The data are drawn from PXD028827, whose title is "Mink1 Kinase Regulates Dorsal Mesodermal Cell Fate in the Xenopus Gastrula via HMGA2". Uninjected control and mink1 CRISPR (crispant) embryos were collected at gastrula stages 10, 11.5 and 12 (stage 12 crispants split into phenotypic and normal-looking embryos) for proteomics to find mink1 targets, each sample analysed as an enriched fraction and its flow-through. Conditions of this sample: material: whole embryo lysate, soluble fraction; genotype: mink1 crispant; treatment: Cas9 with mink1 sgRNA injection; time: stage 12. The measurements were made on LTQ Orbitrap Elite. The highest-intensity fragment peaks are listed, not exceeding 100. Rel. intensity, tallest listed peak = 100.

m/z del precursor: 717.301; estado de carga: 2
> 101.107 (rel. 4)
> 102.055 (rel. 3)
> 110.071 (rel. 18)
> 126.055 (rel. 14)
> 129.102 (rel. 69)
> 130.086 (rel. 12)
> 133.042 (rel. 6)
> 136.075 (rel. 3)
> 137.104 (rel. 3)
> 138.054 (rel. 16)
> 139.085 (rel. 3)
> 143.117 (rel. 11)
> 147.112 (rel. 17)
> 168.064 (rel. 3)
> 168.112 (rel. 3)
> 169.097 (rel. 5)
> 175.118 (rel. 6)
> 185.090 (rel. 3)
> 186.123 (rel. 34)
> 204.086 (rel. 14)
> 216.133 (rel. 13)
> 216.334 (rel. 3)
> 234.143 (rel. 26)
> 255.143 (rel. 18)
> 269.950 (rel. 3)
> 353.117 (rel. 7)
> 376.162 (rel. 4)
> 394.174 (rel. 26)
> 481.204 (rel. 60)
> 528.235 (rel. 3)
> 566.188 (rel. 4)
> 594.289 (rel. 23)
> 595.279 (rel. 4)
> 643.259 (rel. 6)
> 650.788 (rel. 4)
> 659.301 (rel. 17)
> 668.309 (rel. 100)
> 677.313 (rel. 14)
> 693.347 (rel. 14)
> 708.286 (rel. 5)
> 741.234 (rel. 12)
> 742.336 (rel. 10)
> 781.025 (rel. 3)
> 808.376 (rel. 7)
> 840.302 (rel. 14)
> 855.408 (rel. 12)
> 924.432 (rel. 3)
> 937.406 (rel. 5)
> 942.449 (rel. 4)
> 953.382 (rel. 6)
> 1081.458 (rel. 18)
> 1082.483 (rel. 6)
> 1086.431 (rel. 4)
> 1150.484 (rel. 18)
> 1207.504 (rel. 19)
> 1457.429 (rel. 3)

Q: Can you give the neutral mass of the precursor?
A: 1432.587 Da, found by subtracting 1.00728 from the m/z and multiplying the difference by 2.

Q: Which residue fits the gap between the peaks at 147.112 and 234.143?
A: Between the peaks lies a gap of 87.031, matching serine (S), for which the residue mass is 87.032.

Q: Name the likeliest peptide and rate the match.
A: KGS[Phospho]GSEDVISC[Carbamidomethyl]SK, probability 95%

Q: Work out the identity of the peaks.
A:
* 668.309 = precursor-H3PO4 2+
* 129.102 = y1-H2O
* 481.204 = y4
* 186.123 = b2
* 234.143 = y2
* 394.174 = y3
* 594.289 = y5
* 1207.504 = y12-H3PO4
* 255.143 = b3-H3PO4
* 1150.484 = y11-H3PO4
* 1081.458 = y10
* 147.112 = y1
* 840.302 = b8
* 693.347 = y6
* 216.133 = y2-H2O
* 130.086 = y1-NH3
* 741.234 = b7
* 855.408 = b9-H3PO4
* 742.336 = b8-H3PO4
* 808.376 = y7
* 353.117 = b3
* 133.042 = C(cam) immonium
* 953.382 = b9
* 643.259 = b7-H3PO4
* 169.097 = b2-NH3
* 937.406 = y8
* 708.286 = precursor-H2O 2+
* 101.107 = a1
* 376.162 = y3-H2O
* 942.449 = b10-H3PO4
* 168.112 = b2-H2O
* 528.235 = b6-H3PO4
* 102.055 = E immonium

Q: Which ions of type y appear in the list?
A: y1, y2, y3, y4, y5, y6, y7, y8 and y10.